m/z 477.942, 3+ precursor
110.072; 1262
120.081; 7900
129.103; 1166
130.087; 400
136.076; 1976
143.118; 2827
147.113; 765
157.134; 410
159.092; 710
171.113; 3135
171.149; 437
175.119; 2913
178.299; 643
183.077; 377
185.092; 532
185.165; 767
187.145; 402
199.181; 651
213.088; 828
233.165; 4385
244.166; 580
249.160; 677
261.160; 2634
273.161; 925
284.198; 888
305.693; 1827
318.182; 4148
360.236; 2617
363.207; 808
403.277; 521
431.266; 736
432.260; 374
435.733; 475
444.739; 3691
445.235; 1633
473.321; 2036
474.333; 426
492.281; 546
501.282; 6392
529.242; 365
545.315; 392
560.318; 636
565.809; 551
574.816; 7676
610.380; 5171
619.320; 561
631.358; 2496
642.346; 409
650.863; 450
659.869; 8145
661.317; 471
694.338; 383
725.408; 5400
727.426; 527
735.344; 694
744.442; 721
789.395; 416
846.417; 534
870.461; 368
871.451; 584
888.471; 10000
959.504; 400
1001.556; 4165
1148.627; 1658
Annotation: {"H immonium": 110.072, "F immonium": 120.081, "Y immonium": 136.076, "a_2": 143.118, "b_2": 171.113, "y_1": 175.119, "int. LF-CO": 233.165, "int. LF": 261.160, "b_3": 284.198, "y_5(2+)": 305.693, "int. GLF": 318.182, "y_3": 360.236, "y_6(2+)": 363.207, "b_4": 431.266, "y_7-H2O(2+)": 435.733, "y_7(2+)": 444.739, "y_4": 473.321, "y_8-H2O(2+)": 492.281, "y_8(2+)": 501.282, "int. LYDH": 529.242, "y_9-H2O(2+)": 565.809, "y_9(2+)": 574.816, "y_5": 610.380, "y_10(2+)": 631.358, "y_11-H2O(2+)": 650.863, "y_11(2+)": 659.869, "y_6": 725.408, "y_7-H2O": 870.461, "y_7-NH3": 871.451, "y_7": 888.471, "b_8": 959.504, "y_8": 1001.556, "y_9": 1148.627}
Best hit: IGLFLYDHLGKR
Certainty: 0.99
Formula: C68H106N18O16; Intensity explained: 84%; Backbone bonds with an ion: 10 of 11; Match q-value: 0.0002; Observed mass: 1430.804 Da

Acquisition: Digestion enzyme: trypsin. Mass spectrometer: Orbitrap Fusion Lumos. Fragmentation method: HCD.